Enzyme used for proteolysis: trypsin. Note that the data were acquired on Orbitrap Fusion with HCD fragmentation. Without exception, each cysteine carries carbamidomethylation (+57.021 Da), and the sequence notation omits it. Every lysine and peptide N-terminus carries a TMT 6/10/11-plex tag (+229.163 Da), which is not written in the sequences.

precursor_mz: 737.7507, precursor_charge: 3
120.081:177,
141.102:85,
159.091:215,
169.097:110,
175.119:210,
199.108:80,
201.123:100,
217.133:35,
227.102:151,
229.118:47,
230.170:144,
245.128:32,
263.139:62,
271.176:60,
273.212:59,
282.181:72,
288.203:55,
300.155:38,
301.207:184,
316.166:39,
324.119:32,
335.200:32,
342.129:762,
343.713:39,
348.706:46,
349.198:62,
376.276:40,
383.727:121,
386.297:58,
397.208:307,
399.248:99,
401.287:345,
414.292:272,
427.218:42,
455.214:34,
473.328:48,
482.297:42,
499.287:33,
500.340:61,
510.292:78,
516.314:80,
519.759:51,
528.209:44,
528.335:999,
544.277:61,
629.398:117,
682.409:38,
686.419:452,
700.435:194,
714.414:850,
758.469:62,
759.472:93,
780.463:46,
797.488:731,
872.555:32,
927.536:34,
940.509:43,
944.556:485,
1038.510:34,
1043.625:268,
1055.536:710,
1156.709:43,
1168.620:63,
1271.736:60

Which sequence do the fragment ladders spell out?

For precursor m/z 737.7507 and charge 3+: neutral mass 2210.230 Da.

y series read C-terminus first; origin at water plus a proton (19.018):
y1 175.119: +156.101 = R
y2 288.203: +113.084 = L/I
y3 401.287: +113.084 = L/I
y4 516.314: +115.027 = D
y5 629.398: +113.084 = L/I
y6 700.435: +71.037 = A
y7 797.488: +97.053 = P
y8 944.556: +147.068 = F
y9 1043.625: +99.069 = V
y10 1156.709: +113.084 = L/I
y11 1271.736: +115.027 = D
What is left from the last y ion to MH+: 939.50 = a stretch of undetermined residues

From a start of one proton (1.007), the b ions read from the N-terminal end:
b1 301.207: +300.200 = A with the terminal +229.16
b2 414.292: +113.085 = L/I
b3 528.335: +114.043 = N
b4 714.414: +186.079 = W
b6 940.509: +226.095 = a gap that may be E + P (this step gives no order)
b7 1055.536: +115.027 = D
b8 1168.620: +113.084 = L/I

Sequence with mass gaps: ALNW[gap 226.095]DLVFPALDLLR. Each L may be isoleucine.

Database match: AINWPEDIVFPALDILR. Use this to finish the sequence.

226.095 = PE (calculated 226.095)
Peptide mass: 2210.230 Da (calculated).

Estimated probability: 99%
Labelled peaks: y1 (175.119), y2 (288.203), y3 (401.287), y4 (516.314), y5 (629.398), y6 (700.435), y7 (797.488), y7(2+) (399.248), y8 (944.556), y9 (1043.625), y10 (1156.709), y11 (1271.736), b1 (301.207), b2 (414.292), b3 (528.335), b4 (714.414), b6 (940.509), b7 (1055.536), b8 (1168.620), y2-17 (271.176), y4-17 (499.287), y7-17 (780.463), y8-17 (927.536), b7-17 (1038.510), a1 (273.212), a2 (386.297), a3 (500.340), a4 (686.419), internal PA-28 (141.102), internal PA (169.097), internal PE-28 (199.108), internal DI-28 (201.123), internal FP-28 (217.133), internal PE (227.102), internal DI (229.118), internal FP (245.128), internal PAL (282.181), internal ALD (300.155), internal FPA (316.166), internal PED-18 (324.119), internal PED (342.129), internal PALD (397.208), internal PEDI (455.214), internal PALDI (510.292), internal WPED (528.209), F immonium (120.081), W immonium (159.091), intact tag (230.170)